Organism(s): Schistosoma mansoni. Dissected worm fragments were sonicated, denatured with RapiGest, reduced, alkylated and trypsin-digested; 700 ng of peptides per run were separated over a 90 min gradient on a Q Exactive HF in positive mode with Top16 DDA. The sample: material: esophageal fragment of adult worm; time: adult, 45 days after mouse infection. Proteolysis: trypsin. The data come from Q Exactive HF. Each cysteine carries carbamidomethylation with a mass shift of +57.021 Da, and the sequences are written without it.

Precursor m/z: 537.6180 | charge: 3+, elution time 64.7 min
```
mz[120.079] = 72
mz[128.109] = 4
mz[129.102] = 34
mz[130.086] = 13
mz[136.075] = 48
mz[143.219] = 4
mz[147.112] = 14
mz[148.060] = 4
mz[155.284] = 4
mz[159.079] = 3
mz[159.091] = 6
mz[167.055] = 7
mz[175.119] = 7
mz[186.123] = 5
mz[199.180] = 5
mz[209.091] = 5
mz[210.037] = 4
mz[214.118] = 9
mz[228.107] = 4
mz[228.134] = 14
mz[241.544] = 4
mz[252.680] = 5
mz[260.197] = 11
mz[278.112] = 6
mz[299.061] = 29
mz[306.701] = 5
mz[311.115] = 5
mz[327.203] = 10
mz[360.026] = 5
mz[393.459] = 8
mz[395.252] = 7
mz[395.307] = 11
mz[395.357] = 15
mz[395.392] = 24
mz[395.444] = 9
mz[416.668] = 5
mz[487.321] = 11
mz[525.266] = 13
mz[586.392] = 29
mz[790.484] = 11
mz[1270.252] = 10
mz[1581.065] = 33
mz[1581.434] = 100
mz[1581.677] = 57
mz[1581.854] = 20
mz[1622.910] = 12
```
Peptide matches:
1. EGKLDYDGFVNLIK - very likely, 90%
Modifications: none; Error: -1.9 ppm; Bonds covered: 5 of 13; Source protein: Myosin regulatory light chain, putative (G4LUD9); Residues: 181-194; Organism: Schistosoma mansoni; Stretches of unproven order: E1-D7, G8-F9, N11-L12
Interpreted peaks: 120.079 imm(F), 129.102 y1-H2O, 130.086 y1-NH3, 136.075 imm(Y), 147.112 y1, 159.079 a2, 260.197 y2, 327.203 int(VNL), 487.321 y4, 525.266 b5-H2O, 586.392 y5, 790.484 y7